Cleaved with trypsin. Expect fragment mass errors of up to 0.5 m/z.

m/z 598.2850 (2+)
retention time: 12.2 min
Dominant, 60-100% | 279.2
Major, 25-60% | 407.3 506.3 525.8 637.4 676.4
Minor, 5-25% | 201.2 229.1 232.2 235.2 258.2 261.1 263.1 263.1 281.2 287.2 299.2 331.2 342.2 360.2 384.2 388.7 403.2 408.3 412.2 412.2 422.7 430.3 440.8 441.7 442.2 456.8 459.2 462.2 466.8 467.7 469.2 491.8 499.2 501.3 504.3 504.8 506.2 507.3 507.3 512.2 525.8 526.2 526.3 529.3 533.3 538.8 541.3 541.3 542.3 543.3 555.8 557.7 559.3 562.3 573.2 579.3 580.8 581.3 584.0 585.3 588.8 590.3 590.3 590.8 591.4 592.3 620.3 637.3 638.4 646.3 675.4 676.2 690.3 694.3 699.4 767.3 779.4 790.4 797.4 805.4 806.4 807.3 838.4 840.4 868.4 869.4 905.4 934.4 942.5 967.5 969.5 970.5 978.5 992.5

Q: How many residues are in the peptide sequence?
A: Its length is 10 residues.

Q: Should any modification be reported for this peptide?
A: No, none.

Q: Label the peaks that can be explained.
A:
279.2: y2
407.3: y3
506.3: y4
637.4: y5
967.5: y8
229.1: b2
430.3: b4
559.3: b5
690.3: b6
261.1: y2-H2O
412.2: b4-H2O
541.3: b5-H2O
201.2: a2
408.3: y3 M+1
507.3: y4 M+1
638.4: y5 M+1

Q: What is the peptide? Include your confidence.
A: EVSNEMVKPY [0.99]

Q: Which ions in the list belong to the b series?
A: b2, b4, b5 and b6.

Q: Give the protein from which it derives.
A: ULP1-interacting protein 3 (UIP3, P39547), residues 189 to 198.

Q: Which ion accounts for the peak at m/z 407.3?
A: The signal at m/z 407.3 corresponds to y3, namely the last 3 residues (KPY), charge 1+.